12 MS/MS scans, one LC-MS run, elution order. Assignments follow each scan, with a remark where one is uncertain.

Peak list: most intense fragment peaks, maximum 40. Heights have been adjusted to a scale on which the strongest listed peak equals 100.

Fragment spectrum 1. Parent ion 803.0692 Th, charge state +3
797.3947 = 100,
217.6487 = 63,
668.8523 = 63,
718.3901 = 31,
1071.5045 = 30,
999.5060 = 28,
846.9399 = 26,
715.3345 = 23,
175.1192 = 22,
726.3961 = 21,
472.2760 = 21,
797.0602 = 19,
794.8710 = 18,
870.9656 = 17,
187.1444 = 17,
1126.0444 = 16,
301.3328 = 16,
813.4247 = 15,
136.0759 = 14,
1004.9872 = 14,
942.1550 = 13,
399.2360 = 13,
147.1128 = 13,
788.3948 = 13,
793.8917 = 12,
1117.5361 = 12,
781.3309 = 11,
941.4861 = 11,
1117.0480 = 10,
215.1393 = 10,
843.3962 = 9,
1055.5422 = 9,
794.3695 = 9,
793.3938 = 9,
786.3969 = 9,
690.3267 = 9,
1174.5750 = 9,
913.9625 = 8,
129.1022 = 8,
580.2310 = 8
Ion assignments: 136.0759 (imm. Y), 175.1192 (y1), 399.2360 (b3), 472.2760 (y9++), 668.8523 (y12++), 715.3345 (b7), 726.3961 (y7-NH3), 797.0602 (precursor-H2O+++), 797.3947 (precursor-NH3+++), 843.3962 (b8), 846.9399 (y15++), 1004.9872 (y19++), 1071.5045 (b10), 1117.0480 (b21++), 1117.5361 (y21-NH3++), 1126.0444 (y21++)
Interpretation: RIEGSGDQIDTYELSGGARINR
Confidence: 0.90
Calculated monoisotopic mass: 2406.1888 Da; Share of listed intensity explained: 53%; Taxon: Mus musculus

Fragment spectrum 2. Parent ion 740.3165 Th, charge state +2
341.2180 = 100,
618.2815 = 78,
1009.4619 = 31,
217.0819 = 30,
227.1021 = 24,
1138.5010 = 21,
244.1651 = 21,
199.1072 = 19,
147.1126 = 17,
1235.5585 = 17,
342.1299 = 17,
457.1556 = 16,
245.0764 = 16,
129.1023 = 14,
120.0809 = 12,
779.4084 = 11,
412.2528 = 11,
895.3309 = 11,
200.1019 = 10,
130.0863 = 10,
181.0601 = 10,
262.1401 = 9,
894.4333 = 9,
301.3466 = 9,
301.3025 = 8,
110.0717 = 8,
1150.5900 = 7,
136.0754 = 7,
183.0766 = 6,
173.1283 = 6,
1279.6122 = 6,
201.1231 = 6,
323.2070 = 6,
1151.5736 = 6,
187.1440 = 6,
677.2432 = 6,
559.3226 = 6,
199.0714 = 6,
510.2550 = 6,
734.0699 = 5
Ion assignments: 120.0809 (imm. F), 129.1023 (y1-H2O), 130.0863 (y1-NH3), 136.0754 (imm. Y), 147.1126 (y1), 199.1072 (int. EP-CO), 217.0819 (a2), 227.1021 (int. EP), 244.1651 (y2), 245.0764 (b2), 323.2070 (y3-H2O), 341.2180 (y3), 342.1299 (b3), 412.2528 (y4), 457.1556 (int. PEDD), 559.3226 (y5), 618.2815 (y11++), 677.2432 (int. PEDDGY), 779.4084 (y7), 894.4333 (y8), 1009.4619 (y9), 1138.5010 (y10), 1235.5585 (y11)
Interpretation: DEPEDDGYFAPPK
Confidence: 0.99
Calculated monoisotopic mass: 1478.6202 Da; Share of listed intensity explained: 80%; Taxon: Mus musculus

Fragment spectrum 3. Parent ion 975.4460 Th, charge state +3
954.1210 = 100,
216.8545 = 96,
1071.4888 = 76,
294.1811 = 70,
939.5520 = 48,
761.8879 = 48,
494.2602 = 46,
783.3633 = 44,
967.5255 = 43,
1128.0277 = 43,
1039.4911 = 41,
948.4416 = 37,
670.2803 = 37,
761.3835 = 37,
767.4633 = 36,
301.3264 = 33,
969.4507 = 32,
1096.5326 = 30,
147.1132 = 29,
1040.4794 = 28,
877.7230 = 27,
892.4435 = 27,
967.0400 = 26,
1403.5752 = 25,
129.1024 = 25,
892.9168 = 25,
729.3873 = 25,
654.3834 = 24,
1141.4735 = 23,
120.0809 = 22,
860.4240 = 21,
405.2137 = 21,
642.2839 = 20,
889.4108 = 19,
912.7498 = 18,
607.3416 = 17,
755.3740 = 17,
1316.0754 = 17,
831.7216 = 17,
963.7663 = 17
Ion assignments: 120.0809 (imm. F), 129.1024 (y1-H2O), 147.1132 (y1), 294.1811 (y2), 405.2137 (y3-H2O), 494.2602 (y4), 607.3416 (y5), 642.2839 (a7), 670.2803 (b7), 729.3873 (y12-CH4SO++), 761.3835 (y12++), 761.8879 (y12++ isotope), 783.3633 (b8), 892.4435 (y14++), 912.7498 (y24+++), 969.4507 (precursor-H2O+++), 1039.4911 (y18-CH4SO++), 1071.4888 (y18++), 1128.0277 (y19++), 1141.4735 (b12), 1316.0754 (b24++), 1403.5752 (b14)
Interpretation: STAGDTHLGGEDFDNRM(ox)VNHFIAEFK
Confidence: 0.90
Calculated monoisotopic mass: 2923.3195 Da; Share of listed intensity explained: 53%; Taxon: Mus musculus

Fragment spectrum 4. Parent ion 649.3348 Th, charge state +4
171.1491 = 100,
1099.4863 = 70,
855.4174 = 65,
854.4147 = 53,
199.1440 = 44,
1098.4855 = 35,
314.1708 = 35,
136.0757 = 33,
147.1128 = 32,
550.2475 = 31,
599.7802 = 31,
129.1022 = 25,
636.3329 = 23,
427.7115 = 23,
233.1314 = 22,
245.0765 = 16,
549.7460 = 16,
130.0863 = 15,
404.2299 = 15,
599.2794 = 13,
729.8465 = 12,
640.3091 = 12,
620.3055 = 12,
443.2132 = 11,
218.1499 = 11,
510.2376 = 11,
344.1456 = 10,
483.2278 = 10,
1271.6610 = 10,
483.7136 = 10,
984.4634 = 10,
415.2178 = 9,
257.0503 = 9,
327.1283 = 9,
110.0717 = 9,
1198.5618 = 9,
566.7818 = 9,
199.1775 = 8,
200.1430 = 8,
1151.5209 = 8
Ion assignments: 110.0717 (imm. H), 129.1022 (y1-H2O), 130.0863 (y1-NH3), 136.0757 (imm. Y), 147.1128 (y1), 327.1283 (int. PGDG), 427.7115 (b8-H2O++), 510.2376 (b9++), 566.7818 (b10++), 729.8465 (b14++), 854.4147 (b8-H2O), 855.4174 (b8-NH3)
Interpretation: YGGRHTVTM(ox)IPGDGIGPELMLHVK
Confidence: 0.60
Next best: anything else (confidence 0.40)

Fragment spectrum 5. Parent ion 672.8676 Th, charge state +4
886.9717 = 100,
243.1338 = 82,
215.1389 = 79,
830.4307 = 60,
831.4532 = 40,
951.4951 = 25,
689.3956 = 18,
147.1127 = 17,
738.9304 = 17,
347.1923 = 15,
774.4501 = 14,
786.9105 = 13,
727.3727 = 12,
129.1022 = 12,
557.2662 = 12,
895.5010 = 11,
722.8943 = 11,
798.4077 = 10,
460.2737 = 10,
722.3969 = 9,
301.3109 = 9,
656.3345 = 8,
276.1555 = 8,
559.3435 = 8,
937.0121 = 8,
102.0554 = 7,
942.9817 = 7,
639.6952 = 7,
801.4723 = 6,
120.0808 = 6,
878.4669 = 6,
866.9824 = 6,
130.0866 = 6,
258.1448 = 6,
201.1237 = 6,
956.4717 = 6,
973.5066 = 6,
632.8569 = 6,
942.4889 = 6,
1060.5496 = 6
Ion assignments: 102.0554 (imm. E), 129.1022 (y1-H2O), 130.0866 (y1-NH3), 147.1127 (y1), 243.1338 (y7+++), 557.2662 (y5), 632.8569 (b11++), 656.3345 (y6), 689.3956 (b12++), 727.3727 (y7), 738.9304 (b13++), 774.4501 (b14++), 798.4077 (y8), 866.9824 (b16++), 895.5010 (b17++), 937.0121 (b18-H2O++), 956.4717 (y10)
Interpretation: DDVERGRLPLLLVANAGTAAVGHTDK
Confidence: 0.90
Calculated monoisotopic mass: 2687.4355 Da; Share of listed intensity explained: 36%; Taxon: Mus musculus

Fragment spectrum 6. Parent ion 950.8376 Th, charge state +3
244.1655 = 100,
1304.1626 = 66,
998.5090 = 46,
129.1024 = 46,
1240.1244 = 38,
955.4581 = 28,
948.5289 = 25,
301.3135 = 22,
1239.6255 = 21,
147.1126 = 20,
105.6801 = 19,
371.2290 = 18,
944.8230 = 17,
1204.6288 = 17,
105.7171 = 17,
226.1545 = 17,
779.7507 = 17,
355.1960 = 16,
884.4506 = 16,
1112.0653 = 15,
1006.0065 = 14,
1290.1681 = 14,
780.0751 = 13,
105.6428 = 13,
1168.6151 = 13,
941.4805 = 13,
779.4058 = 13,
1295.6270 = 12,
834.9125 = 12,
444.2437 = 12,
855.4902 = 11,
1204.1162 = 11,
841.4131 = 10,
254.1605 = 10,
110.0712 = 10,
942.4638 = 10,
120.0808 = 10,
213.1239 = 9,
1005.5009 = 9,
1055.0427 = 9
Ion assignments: 129.1024 (y1-H2O), 147.1126 (y1), 226.1545 (y2-H2O), 244.1655 (y2), 355.1960 (y3-H2O), 444.2437 (y4), 834.9125 (b17++), 855.4902 (y8), 884.4506 (b18++), 944.8230 (precursor-H2O+++), 948.5289 (y18++), 955.4581 (b10), 998.5090 (b20++), 1055.0427 (b21++), 1112.0653 (b22++), 1168.6151 (b23++), 1204.1162 (b24++), 1304.1626 (b26++)
Interpretation: NARAAVAGEDGRMIAGQVLDINLAAEPK
Confidence: 0.90
Calculated monoisotopic mass: 2849.4818 Da; Share of listed intensity explained: 59%; Taxon: Mus musculus

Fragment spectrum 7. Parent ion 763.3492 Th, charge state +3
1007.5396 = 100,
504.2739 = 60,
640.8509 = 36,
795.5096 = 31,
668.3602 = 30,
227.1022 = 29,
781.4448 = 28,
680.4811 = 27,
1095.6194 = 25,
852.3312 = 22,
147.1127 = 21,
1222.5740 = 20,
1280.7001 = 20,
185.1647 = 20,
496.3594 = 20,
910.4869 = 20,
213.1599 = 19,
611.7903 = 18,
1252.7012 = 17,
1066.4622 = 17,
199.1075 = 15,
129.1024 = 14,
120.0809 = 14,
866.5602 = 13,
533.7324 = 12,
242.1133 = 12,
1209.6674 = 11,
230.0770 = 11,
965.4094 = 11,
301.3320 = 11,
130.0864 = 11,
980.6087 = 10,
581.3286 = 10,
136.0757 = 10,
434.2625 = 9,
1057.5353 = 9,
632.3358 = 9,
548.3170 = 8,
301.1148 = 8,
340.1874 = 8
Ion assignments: 120.0809 (imm. F), 129.1024 (y1-H2O), 130.0864 (y1-NH3), 147.1127 (y1), 533.7324 (b9++), 611.7903 (y11++), 852.3312 (b7), 965.4094 (b8), 1066.4622 (b9), 1222.5740 (y11)
Interpretation: ERFDSNCITPGTEFMDNLAK
Confidence: 0.60
Next best: anything else (confidence 0.40)

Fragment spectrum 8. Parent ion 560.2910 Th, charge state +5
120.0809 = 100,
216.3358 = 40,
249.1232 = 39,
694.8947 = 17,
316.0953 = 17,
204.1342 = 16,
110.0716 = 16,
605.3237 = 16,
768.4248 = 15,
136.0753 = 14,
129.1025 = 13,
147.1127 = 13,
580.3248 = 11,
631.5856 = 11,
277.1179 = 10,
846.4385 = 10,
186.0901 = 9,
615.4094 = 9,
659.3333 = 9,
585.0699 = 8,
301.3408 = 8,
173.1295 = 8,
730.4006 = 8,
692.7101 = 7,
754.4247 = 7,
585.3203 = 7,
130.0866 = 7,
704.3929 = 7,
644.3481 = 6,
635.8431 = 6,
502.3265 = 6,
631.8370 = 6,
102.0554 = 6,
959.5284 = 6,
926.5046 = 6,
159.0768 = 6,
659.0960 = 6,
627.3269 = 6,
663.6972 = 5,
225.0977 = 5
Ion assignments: 102.0554 (imm. E), 110.0716 (imm. H), 120.0809 (imm. F), 129.1025 (y1-H2O), 130.0866 (y1-NH3), 147.1127 (y1), 204.1342 (y2), 225.0977 (int. SH), 249.1232 (a2), 277.1179 (b2), 580.3248 (y11++), 635.8431 (y12-NH3++), 644.3481 (y12++), 663.6972 (y18+++), 692.7101 (y19+++), 730.4006 (y20+++), 846.4385 (y8), 926.5046 (y17++), 959.5284 (y9)
Interpretation: FENAFLSHVISQHQSLLGNIRSDGK
Confidence: 0.90
Calculated monoisotopic mass: 2796.4307 Da; Share of listed intensity explained: 56%; Taxon: Mus musculus

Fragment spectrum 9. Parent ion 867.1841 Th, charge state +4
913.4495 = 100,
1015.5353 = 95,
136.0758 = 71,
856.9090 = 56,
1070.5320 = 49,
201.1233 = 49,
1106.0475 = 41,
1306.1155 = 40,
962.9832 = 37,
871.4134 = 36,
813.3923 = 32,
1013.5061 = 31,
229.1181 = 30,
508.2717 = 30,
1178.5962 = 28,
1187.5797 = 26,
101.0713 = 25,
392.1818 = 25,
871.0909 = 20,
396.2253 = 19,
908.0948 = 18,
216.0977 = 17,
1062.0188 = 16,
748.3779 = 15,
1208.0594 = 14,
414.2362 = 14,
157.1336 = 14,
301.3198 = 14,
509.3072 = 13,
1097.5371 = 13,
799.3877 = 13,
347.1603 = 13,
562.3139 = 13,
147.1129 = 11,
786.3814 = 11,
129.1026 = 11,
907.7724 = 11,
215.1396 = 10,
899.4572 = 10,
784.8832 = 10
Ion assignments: 101.0713 (imm. Q), 129.1026 (y1-H2O), 136.0758 (imm. Y), 147.1129 (y1), 157.1336 (a2), 216.0977 (int. ASG), 396.2253 (b4-H2O), 414.2362 (b4), 509.3072 (b5-H2O), 799.3877 (y7), 871.0909 (y23+++), 1070.5320 (y10), 1208.0594 (y21++), 1306.1155 (y23++)
Interpretation: ALQTILSQPVTYEAYRECTVETAVHASGWNK
Confidence: 0.60
Next best: anything else (confidence 0.40)
Looks chimeric with: DLYANTVLSGGTTMYPGIADRMQK/3 at m/z 868.09, with 229.1181 (b2), 392.1818 (b3), 562.3139 (y4), 748.3779 (y6), 1015.5353 (y9), 1178.5962 (y10)

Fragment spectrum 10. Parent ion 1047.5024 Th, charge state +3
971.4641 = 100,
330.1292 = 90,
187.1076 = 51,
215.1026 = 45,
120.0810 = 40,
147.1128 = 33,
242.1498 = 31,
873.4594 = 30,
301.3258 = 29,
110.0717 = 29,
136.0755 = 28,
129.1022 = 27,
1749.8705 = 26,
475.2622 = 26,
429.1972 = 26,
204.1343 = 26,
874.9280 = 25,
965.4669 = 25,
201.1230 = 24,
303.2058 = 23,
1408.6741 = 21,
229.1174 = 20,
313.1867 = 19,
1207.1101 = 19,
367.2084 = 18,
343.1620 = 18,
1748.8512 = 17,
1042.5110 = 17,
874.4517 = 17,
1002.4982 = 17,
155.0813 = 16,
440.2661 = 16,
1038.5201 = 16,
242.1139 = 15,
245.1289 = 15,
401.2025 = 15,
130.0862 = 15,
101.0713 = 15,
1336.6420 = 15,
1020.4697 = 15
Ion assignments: 101.0713 (imm. Q), 110.0717 (imm. H), 120.0810 (imm. F), 129.1022 (y1-H2O), 130.0862 (y1-NH3), 136.0755 (imm. Y), 147.1128 (y1), 187.1076 (y2-NH3), 201.1230 (a2), 204.1343 (y2), 229.1174 (b2), 242.1139 (int. PGS), 303.2058 (y3), 440.2661 (y4), 873.4594 (y8), 971.4641 (y25+++), 1002.4982 (y9), 1207.1101 (y20++)
Interpretation: LDPGSEETQTLVREYFSWEGTFQHVGK
Confidence: 0.90
Calculated monoisotopic mass: 3139.4887 Da; Share of listed intensity explained: 49%; Taxon: Mus musculus

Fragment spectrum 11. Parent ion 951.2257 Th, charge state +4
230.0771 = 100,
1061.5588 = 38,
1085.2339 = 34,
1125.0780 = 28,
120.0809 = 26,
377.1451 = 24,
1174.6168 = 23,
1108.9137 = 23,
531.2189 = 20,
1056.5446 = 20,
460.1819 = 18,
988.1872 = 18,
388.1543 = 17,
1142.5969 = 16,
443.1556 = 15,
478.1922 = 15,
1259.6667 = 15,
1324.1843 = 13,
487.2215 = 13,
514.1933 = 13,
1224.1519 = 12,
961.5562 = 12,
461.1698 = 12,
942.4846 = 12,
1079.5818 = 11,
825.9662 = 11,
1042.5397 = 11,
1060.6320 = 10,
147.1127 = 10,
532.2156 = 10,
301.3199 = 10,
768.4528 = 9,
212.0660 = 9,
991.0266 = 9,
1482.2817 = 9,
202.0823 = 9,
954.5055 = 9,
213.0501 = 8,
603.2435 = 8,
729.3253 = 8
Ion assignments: 120.0809 (imm. F), 147.1127 (y1), 202.0823 (a2), 212.0660 (b2-H2O), 213.0501 (b2-NH3), 230.0771 (b2), 377.1451 (b3), 460.1819 (b4-H2O), 461.1698 (b4-NH3), 478.1922 (b4), 531.2189 (b5-H2O), 603.2435 (b6-NH3), 768.4528 (y14++), 825.9662 (y15++), 954.5055 (y26+++), 988.1872 (y27+++), 991.0266 (y18++), 1042.5397 (y28+++), 1056.5446 (y19++), 1061.5588 (y29+++), 1085.2339 (y30+++), 1108.9137 (y31+++), 1125.0780 (y20++), 1142.5969 (y32+++), 1174.6168 (y21++), 1224.1519 (y22++), 1259.6667 (y23++), 1324.1843 (y24++)
Interpretation: DNFTAAGYTTLEAVVHMSQDDLARIGITAITHQNK
Confidence: 0.99
Calculated monoisotopic mass: 3800.8792 Da; Share of listed intensity explained: 80%

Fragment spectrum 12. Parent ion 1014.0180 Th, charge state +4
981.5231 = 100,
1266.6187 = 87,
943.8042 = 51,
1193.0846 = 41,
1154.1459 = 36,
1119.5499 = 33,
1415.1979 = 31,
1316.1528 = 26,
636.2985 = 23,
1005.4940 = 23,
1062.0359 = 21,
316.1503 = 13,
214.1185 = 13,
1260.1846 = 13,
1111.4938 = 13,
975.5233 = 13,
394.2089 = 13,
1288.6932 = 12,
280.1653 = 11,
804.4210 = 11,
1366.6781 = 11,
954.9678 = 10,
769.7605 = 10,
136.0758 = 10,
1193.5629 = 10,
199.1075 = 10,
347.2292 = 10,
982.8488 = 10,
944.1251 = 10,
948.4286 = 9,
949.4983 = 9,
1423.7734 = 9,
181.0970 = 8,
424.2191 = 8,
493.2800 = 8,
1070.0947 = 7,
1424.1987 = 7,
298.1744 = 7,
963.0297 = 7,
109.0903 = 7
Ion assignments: 136.0758 (imm. Y), 316.1503 (b3), 347.2292 (y3), 424.2191 (int. PPTAG), 769.7605 (y22+++), 948.4286 (b8), 963.0297 (y18++), 981.5231 (y29+++), 1070.0947 (y20++), 1111.4938 (b9), 1154.1459 (y22++), 1260.1846 (y24++), 1288.6932 (y25++)
Interpretation: SDLFQEDLYPPTAGPDPALTAEEWLGGRDAGPLLISLK
Confidence: 0.60
Next best: anything else (confidence 0.40)

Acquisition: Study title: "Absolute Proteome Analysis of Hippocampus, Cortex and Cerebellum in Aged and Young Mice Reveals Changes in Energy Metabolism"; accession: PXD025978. Origin (species): Mus musculus. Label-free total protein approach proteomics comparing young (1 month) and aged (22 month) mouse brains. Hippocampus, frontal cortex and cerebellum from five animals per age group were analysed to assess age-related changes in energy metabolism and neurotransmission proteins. Conditions of this sample: strain: C57BL/10J; extract: SDS lysate, MED FASP LysC and trypsin digest. Proteins were subjected to digestion with trypsin. Precursors were fragmented using HCD; instrument: Q Exactive HF.